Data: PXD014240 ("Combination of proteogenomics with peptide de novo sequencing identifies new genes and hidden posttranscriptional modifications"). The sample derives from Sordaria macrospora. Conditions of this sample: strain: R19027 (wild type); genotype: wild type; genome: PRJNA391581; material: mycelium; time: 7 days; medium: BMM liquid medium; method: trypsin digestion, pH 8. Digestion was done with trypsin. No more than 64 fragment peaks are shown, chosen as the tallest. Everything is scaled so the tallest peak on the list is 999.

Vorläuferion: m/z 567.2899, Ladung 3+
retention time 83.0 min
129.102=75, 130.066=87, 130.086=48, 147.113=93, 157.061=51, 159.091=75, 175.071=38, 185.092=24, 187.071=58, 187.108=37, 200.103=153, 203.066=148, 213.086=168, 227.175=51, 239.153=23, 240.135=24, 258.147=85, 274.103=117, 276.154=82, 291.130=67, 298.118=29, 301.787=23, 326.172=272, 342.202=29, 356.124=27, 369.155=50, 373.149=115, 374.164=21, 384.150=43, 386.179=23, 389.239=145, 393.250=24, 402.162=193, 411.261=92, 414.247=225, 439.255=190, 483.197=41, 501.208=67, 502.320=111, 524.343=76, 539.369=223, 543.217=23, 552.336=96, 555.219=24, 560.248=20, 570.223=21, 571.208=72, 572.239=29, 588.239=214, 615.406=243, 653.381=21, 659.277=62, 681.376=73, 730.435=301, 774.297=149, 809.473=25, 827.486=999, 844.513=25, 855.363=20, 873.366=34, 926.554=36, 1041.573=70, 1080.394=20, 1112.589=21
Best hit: SDAQWADVPDLLLEK (confidence 0.99)
Mods: none | Calculated monoisotopic mass: 1698.8465 Da | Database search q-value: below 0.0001 | Observed mass: 1698.848 Da | Order not fixed by the main ion series: S1-D2
Fragment assignments: [(147.113, "y1"), (276.154, "y2"), (389.239, "y3"), (502.320, "y4"), (615.406, "y5"), (730.435, "y6"), (827.486, "y7"), (414.247, "y7++"), (926.554, "y8"), (1041.573, "y9"), (203.066, "b2"), (274.103, "b3"), (402.162, "b4"), (588.239, "b5"), (659.277, "b6"), (774.297, "b7"), (873.366, "b8"), (129.102, "y1-H2O"), (130.086, "y1-NH3"), (258.147, "y2-H2O"), (130.066, "y2-NH3++"), (809.473, "y7-H2O"), (384.150, "b4-H2O"), (570.223, "b5-H2O"), (571.208, "b5-NH3"), (855.363, "b8-H2O"), (175.071, "a2"), (374.164, "a4"), (560.248, "a5"), (185.092, "int(PD-CO)"), (187.071, "int(DA)"), (200.103, "int(AQ)"), (213.086, "int(PD)"), (227.175, "int(LL)"), (326.172, "int(PDL)"), (342.202, "int(DLL)"), (373.149, "int(WAD)"), (386.179, "int(AQW)"), (439.255, "int(PDLL)"), (501.208, "int(DAQW)"), (552.336, "int(PDLLL)"), (681.376, "int(PDLLLE)"), (159.091, "W immonium")]